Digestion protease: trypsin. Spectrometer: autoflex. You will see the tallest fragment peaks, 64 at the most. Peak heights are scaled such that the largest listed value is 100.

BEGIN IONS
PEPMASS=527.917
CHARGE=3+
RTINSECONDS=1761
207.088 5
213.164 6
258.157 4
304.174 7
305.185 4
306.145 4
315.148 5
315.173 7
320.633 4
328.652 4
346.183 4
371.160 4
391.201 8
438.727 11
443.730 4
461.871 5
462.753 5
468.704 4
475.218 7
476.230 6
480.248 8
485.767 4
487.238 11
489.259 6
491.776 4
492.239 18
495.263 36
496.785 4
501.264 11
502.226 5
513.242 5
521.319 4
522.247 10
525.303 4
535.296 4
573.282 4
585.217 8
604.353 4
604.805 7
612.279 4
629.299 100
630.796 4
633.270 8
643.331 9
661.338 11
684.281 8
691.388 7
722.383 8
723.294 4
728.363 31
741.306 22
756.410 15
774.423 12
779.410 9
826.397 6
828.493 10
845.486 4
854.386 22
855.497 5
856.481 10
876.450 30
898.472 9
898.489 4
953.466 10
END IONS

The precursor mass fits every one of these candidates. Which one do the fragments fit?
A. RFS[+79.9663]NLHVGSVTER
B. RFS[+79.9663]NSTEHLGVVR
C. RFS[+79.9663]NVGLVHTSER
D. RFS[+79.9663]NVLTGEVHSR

Selected: C, RFS[+79.9663]NVGLVHTSER. Totals of matched b and y ions: 2 for A, 2 for B, 13 for C and 4 for D.

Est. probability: 0.99
Assignments: 391.201 (y3); 492.239 (y4); 629.299 (y5); 315.148 (y5^2); 728.363 (y6); 898.472 (y8); 304.174 (b2); 585.217 (b4); 684.281 (b5); 741.306 (b6); 371.160 (b6^2); 854.386 (b7); 953.466 (b8); 475.218 (y4-NH3); 612.279 (y5-NH3); 306.145 (y5-H2O^2); 487.238 (b4-H3PO4); 643.331 (b6-H3PO4); 723.294 (b6-H2O); 756.410 (b7-H3PO4); 855.497 (b8-H3PO4); 630.796 (b11-H2O^2); 826.397 (a7); 495.263 (p-H3PO4^3); 522.247 (p-NH3^3)